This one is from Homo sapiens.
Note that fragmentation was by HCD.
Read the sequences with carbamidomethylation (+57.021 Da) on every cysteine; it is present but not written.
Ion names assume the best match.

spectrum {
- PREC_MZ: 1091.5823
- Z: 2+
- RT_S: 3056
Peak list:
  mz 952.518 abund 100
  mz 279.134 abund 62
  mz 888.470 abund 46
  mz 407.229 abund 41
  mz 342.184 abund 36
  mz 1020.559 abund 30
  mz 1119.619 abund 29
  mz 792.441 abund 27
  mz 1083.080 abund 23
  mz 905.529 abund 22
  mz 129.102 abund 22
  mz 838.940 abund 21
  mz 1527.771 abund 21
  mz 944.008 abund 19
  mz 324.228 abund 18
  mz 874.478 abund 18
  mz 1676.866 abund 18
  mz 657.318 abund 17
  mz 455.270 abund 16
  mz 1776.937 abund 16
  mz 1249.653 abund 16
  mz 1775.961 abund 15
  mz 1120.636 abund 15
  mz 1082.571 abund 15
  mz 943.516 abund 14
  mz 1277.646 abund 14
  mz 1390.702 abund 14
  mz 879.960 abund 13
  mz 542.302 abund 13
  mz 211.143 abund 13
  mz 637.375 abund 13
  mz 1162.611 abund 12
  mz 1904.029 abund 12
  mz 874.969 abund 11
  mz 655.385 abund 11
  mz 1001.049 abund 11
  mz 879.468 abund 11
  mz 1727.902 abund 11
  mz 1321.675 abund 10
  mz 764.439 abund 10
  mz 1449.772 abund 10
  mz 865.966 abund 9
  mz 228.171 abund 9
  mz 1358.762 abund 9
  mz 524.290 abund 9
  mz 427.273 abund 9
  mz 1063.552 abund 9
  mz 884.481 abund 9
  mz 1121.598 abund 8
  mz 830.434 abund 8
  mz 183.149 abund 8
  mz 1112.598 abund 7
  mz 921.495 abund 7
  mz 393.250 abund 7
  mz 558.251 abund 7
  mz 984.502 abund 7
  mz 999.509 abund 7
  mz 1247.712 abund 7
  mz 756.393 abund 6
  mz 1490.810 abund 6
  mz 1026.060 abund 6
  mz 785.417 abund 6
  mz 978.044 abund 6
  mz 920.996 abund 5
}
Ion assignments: 279.134 y2 +PY; 407.229 y3 +K; 1063.552 y9; 1162.611 y10 +V; 1277.646 y11 +D; 1390.702 y12 +L; 1527.771 y13 +H; 1727.902 y15 +SL; 920.996 y16++ +L; 1026.060 y18++ +PL; 342.184 b3 +MPL; 455.270 b4 +L; 542.302 b5 +S; 655.385 b6 +L; 792.441 b7 +H; 905.529 b8 +L; 1020.559 b9 +D; 1119.619 b10 +V; 1247.712 b11 +K; 1490.810 b13 +EN; 1676.866 b15 +GE; 838.940 b15++; 1775.961 b16 +V; 888.470 b16++; 1904.029 b17 +K; 952.518 b17++; 1001.049 b18++ +P; 524.290 b5-H2O; 637.375 b6-H2O; 1358.762 b12-H2O; 830.434 b15-NH3++; 879.468 b16-H2O++; 879.960 b16-NH3++; 943.516 b17-H2O++; 944.008 b17-NH3++; 427.273 a4; 1082.571 parent-H2O++; 1083.080 parent-NH3++; 183.149 int PL-CO; 211.143 int PL; 228.171 int VK; 324.228 int PLL; 921.495 y16++ iso1
Likeliest peptide: MPLLSLHLDVKENGEVKPY, probability 99%
Calculated mass: 2181.1504 Da | Precursor mass error: -0.2 ppm | Cleavages seen: 15 of 18 | From protein: COMM domain-containing protein 8 (COMMD8, Q9NX08)